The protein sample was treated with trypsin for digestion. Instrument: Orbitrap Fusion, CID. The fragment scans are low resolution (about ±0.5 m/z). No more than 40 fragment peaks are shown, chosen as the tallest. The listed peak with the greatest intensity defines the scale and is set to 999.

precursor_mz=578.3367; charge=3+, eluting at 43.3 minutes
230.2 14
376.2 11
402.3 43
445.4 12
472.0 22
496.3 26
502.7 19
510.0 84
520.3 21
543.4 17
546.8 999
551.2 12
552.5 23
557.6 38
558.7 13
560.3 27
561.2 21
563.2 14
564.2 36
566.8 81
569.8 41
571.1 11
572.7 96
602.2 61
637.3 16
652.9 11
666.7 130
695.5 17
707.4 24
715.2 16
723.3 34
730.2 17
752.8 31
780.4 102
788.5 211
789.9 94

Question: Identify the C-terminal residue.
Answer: Arginine [R].

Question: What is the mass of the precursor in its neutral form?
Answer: It comes to 1731.988 Da, via (m/z − 1.00728) × 3.

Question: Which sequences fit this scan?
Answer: [TMT6plex]-NTK[TMT6plex]SEIAELNR (0.99)

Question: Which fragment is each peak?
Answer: b8++ 666.7 | b10++ 780.4 | precursor-H2O+++ 572.7 | b5++ 510.0 | b6++ 566.8 | y5 602.2 | y3 402.3 | b9++ 723.3

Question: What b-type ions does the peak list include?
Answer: b5, b6, b8, b9 and b10.